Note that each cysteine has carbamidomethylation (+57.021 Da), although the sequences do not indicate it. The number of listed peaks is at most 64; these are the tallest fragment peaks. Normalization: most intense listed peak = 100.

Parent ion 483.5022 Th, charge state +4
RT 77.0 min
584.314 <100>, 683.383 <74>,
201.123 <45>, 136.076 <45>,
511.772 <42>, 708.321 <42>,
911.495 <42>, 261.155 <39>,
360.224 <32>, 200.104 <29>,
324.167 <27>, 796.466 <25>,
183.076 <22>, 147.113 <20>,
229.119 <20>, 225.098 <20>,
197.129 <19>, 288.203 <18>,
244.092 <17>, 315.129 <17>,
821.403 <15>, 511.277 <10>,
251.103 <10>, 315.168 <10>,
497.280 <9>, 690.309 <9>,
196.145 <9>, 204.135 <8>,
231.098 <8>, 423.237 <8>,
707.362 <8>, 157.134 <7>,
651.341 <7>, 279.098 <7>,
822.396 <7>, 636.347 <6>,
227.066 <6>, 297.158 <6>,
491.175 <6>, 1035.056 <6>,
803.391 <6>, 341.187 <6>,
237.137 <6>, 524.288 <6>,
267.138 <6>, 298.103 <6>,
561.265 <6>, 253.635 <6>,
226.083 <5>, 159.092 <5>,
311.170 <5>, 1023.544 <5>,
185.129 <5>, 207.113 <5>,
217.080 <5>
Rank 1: AKDYTELAQDIVSHVGGK - 0.99
Modifications: none
Precursor error: +0.0 ppm
Explained intensity: 82%
Stretches of unproven order: A1-D3, Y4-E6, A8-Q9
Fragment annotation: 584.314 y6; 683.383 y7; 201.123 internal DI-28; 136.076 Imm-Y; 511.772 y10-17^2; 708.321 b6; 911.495 y9; 261.155 y3; 360.224 y4; 200.104 internal AQ; 324.167 internal VSH; 796.466 y8; 147.113 y1; 229.119 internal DI; 225.098 internal SH; 244.092 internal QD; 315.129 internal AQD; 821.403 b7; 511.277 y10-18^2; 251.103 internal DY-28; 315.168 b3; 497.280 y5; 690.309 b6-18; 204.135 y2; 231.098 internal TE; 423.237 internal VSHV; 157.134 internal LA-28; 279.098 internal DY; 297.158 b3-18; 803.391 b7-18; 237.137 internal HV; 561.265 b5-18; 185.129 internal LA

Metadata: Sample organism: Streptococcus mutans serotype C. Conditions of this sample: material: cytoplasmic membrane; medium: Terleckyj defined medium; genotype: srtA deletion. enzyme=trypsin. Note that the instrument was Q Exactive HF.